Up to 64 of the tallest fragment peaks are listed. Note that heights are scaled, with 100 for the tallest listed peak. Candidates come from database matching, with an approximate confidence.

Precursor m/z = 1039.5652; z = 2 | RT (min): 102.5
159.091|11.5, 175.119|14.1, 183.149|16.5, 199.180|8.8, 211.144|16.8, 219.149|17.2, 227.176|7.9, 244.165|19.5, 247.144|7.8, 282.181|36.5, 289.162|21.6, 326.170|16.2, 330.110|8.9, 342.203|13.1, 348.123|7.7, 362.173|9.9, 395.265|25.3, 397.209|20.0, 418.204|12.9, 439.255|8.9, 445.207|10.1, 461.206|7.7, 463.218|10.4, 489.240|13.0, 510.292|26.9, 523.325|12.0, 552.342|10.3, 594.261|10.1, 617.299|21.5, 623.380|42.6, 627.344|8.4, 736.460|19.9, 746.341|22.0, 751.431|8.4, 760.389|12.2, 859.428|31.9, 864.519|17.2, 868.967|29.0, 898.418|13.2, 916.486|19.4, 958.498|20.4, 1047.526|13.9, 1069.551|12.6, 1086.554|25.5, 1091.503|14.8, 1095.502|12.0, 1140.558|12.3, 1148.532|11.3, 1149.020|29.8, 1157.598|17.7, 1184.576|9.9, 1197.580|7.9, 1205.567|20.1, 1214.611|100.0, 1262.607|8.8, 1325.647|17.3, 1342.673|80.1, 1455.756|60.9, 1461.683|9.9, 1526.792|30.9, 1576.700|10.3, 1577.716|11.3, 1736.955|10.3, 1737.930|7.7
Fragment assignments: 175.119 y1 +R; 289.162 y3 +GG; 418.204 y4 +E; 489.240 y5 +A; 617.299 y6 +Q; 746.341 y7 +E; 859.428 y8 +L; 958.498 y9 +V; 1086.554 y10 +Q; 1157.598 y11 +A; 1214.611 y12 +G; 1342.673 y13 +Q; 1455.756 y14 +L; 1526.792 y15 +A; 868.967 y17(2+) +PL; 227.176 b2 +IL; 342.203 b3 +D; 439.255 b4 +P; 552.342 b5 +L; 623.380 b6 +A; 736.460 b7 +L; 864.519 b8 +Q; 1140.558 y11-17; 1197.580 y12-17; 1325.647 y13-17; 199.180 a2; 183.149 internal-PL-28; 211.144 internal-PL; 282.181 internal-PLA; 326.170 internal-LDP; 395.265 internal-PLAL; 397.209 internal-DPLA; 523.325 internal-PLALQ
Candidate: ILDPLALQGAQVLEQAEGGR
Posterior probability: 0.99
Not ruled out: none close
Formula: C90H152N26O30
Precursor mass error: -0.4 ppm
Intensity explained: 67%
Bonds covered: 17 of 19
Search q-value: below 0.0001
Neutral mass: 2077.116 Da
Order taken from the database: none

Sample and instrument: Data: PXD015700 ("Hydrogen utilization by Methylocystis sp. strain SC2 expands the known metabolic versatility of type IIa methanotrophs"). Source species: Methylocystis hydrogenophila. Recorded for this sample: strain: SC2; material: cells. Protein digestion was performed with trypsin. The mass spectrometer was Q Exactive.